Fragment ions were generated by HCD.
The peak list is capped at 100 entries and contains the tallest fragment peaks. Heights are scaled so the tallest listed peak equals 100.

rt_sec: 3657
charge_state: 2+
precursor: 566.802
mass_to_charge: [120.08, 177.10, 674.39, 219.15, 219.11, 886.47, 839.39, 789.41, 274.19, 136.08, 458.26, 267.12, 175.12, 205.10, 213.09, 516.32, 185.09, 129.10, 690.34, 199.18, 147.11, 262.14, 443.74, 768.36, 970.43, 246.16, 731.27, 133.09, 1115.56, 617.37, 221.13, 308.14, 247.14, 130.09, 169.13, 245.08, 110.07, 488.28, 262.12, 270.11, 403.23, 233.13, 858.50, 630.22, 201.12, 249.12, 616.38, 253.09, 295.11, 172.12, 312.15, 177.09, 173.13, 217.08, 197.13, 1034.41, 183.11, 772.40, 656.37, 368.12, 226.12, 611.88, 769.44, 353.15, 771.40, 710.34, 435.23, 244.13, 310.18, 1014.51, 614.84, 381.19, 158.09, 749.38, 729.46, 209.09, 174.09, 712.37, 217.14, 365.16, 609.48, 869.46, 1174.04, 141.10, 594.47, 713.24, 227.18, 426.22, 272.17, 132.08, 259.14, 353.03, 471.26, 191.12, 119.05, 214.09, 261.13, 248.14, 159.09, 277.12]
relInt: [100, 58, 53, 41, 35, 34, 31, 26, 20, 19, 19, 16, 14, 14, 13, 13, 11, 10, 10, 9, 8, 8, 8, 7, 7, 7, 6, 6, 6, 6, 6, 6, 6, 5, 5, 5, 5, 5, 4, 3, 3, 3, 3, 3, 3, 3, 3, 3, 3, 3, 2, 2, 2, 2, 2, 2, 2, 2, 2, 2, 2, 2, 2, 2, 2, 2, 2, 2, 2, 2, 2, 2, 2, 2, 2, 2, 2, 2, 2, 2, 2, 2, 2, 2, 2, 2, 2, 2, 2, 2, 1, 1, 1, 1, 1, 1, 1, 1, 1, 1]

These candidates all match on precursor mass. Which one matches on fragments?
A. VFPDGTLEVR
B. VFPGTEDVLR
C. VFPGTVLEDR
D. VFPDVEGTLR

Pick A, VFPDGTLEVR. Looking at matched b and y ions, we get 10 for A, 5 for B, 5 for C and 6 for D.

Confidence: 90%
Assigned peaks: imm. F = 120.08, y6 = 674.39, a2 = 219.15, y8 = 886.47, y7 = 789.41, y2 = 274.19, y1 = 175.12, internal PD = 213.09, y4 = 516.32, internal PD-CO = 185.09, y8++ = 443.74, y5 = 617.37, b2 = 247.14, internal PDG = 270.11, y3 = 403.23, y7-H2O = 771.40, y1-NH3 = 158.09, b7-H2O = 712.37